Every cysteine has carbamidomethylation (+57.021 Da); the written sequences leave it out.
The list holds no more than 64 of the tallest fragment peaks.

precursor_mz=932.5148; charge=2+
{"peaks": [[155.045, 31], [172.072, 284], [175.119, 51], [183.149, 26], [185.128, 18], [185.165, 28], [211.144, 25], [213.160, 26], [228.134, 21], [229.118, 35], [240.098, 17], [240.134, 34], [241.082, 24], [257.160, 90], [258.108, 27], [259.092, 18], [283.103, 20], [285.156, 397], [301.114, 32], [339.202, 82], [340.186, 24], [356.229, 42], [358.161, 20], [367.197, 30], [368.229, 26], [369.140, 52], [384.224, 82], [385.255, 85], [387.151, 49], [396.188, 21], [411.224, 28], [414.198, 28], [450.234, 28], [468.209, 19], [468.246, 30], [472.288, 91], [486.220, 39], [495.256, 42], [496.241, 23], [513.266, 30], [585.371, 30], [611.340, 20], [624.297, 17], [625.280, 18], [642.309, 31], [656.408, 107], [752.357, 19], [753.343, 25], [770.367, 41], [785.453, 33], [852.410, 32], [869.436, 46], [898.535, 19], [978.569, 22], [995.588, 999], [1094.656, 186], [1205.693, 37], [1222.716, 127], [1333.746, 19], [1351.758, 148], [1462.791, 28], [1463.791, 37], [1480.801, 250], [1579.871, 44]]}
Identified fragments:
175.119 y1+
385.255 y3+
472.288 y4+
585.371 y5+
656.408 y6+
785.453 y7+
898.535 y8+
995.588 y9+
1094.656 y10+
1222.716 y11+
1351.758 y12+
1480.801 y13+
1579.871 y14+
172.072 b2+
285.156 b3+
384.224 b4+
513.266 b5+
642.309 b6+
770.367 b7+
869.436 b8+
368.229 y3-NH3+
978.569 y9-NH3+
1205.693 y11-NH3+
1333.746 y12-H2O+
1462.791 y13-H2O+
155.045 b2-NH3+
367.197 b4-NH3+
495.256 b5-H2O+
496.241 b5-NH3+
624.297 b6-H2O+
625.280 b6-NH3+
752.357 b7-H2O+
753.343 b7-NH3+
852.410 b8-NH3+
257.160 a3+
356.229 a4+
183.149 int. PL-CO
185.128 int. AL
185.165 int. LV-CO
211.144 int. PL
213.160 int. LV
228.134 int. NL
229.118 int. VE
240.098 int. EQ-H2O
241.082 int. EE-H2O
258.108 int. EQ
259.092 int. EE
340.186 int. PLE
358.161 int. VEE
369.140 int. EEQ-H2O
387.151 int. EEQ
411.224 int. PLEA
486.220 int. VEEQ
611.340 int. PLEALS
1463.791 y13-H2O+ isotope
Proposed peptide: GNLVEEQVPLEALSPLR (firm, 99%)
Formula: C82H138N22O27 | Monoisotopic mass: 1863.0102 Da | Precursor mass error: +2.6 ppm | Bond coverage: 14 of 16 | Organism: Methanothermobacter thermautotrophicus | Precursor neutral mass: 1863.015 Da

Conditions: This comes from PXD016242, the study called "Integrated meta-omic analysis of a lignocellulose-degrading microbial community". Sample details: organism: SEM1b microbial consortium (Ruminiclostridium thermocellum, Coprothermobacter proteolyticus, Methanothermobacter thermautotrophicus and others); material: cells from culture; medium: spruce cellulose medium; time: 23 h. The protease used was trypsin. Spectra from Q Exactive, fragmentation method HCD.